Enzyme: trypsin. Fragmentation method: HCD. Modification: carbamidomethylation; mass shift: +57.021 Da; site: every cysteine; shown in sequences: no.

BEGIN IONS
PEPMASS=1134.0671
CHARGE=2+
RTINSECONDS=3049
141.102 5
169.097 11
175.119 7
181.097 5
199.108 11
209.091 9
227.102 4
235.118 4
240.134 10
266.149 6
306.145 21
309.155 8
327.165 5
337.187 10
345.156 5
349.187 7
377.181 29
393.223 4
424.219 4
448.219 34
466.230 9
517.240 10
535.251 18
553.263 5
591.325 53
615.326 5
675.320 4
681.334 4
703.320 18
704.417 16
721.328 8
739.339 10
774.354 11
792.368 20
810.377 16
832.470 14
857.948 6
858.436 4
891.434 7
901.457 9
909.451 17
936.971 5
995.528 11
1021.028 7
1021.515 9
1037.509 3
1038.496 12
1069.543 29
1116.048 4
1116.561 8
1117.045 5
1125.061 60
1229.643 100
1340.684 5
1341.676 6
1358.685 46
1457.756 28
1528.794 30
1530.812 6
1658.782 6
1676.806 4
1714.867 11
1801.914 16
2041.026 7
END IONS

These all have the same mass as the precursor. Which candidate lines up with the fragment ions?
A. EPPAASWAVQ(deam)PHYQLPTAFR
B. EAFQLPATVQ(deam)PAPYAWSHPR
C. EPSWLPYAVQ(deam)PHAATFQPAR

(A)
Count the b and y ions that match: 27 for A, 3 for B and 5 for C.

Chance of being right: 99%
Ions assigned: [(175.119, "y1"), (393.223, "y3"), (591.325, "y5"), (704.417, "y6"), (832.470, "y7"), (995.528, "y8"), (1229.643, "y10"), (615.326, "y10^2+"), (1358.685, "y11"), (1457.756, "y12"), (1528.794, "y13"), (1714.867, "y14"), (857.948, "y14^2+"), (1801.914, "y15"), (901.457, "y15^2+"), (936.971, "y16^2+"), (2041.026, "y18"), (1021.028, "y18^2+"), (1069.543, "y19^2+"), (227.102, "b2"), (466.230, "b5"), (553.263, "b6"), (739.339, "b7"), (810.377, "b8"), (909.451, "b9"), (1038.496, "b10"), (1676.806, "b15"), (1340.684, "y11-H2O"), (1341.676, "y11-NH3"), (209.091, "b2-H2O"), (306.145, "b3-H2O"), (377.181, "b4-H2O"), (448.219, "b5-H2O"), (535.251, "b6-H2O"), (721.328, "b7-H2O"), (792.368, "b8-H2O"), (891.434, "b9-H2O"), (1658.782, "b15-H2O"), (199.108, "a2"), (1125.061, "prec-H2O^2+"), (141.102, "internal PA-CO"), (169.097, "internal PA"), (235.118, "internal PH"), (240.134, "internal PAA"), (266.149, "internal PPA"), (327.165, "internal PAAS"), (337.187, "internal PPAA"), (345.156, "internal ASW"), (424.219, "internal PPAAS")]